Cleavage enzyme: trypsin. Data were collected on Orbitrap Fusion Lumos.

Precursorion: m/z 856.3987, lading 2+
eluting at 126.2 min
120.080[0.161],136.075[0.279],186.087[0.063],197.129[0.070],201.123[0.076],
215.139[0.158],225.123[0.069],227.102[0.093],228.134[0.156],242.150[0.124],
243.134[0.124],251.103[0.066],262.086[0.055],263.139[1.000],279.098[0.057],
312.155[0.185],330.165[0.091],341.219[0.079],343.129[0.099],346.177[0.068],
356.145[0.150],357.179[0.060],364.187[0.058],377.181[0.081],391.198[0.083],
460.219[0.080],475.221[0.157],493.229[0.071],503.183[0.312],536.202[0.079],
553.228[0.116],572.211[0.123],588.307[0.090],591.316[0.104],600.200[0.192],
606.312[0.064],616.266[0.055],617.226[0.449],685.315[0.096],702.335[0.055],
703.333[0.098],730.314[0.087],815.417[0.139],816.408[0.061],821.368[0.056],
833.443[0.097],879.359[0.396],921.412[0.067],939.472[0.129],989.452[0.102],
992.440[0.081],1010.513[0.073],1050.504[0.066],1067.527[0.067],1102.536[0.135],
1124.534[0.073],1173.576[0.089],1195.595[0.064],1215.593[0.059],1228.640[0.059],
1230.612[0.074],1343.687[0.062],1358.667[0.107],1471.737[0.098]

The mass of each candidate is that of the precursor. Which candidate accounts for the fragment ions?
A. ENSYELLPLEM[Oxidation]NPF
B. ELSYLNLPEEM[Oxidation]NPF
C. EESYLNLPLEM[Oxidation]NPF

Selected: B, ELSYLNLPEEM[Oxidation]NPF.

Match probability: 98%
Fragment annotation: [(263.139, "y2 +PF"), (377.181, "y3 +N"), (879.359, "y7"), (992.440, "y8 +L"), (243.134, "b2 +EL"), (330.165, "b3 +S"), (493.229, "b4 +Y"), (606.312, "b5 +L"), (833.443, "b7 +NL"), (460.219, "y4-CH4SO"), (225.123, "b2-H2O"), (312.155, "b3-H2O"), (475.221, "b4-H2O"), (588.307, "b5-H2O"), (703.333, "b6-NH3"), (816.408, "b7-NH3"), (215.139, "a2"), (201.123, "internal LS"), (227.102, "internal PE"), (228.134, "internal LN"), (251.103, "internal SY"), (262.086, "internal M[Oxidation]N"), (341.219, "internal LNL"), (346.177, "internal LSY-H2O"), (356.145, "internal PEE"), (364.187, "internal LSY"), (391.198, "internal YLN"), (503.183, "internal PEEM[Oxidation]"), (617.226, "internal PEEM[Oxidation]N"), (120.080, "imm F"), (136.075, "imm Y")]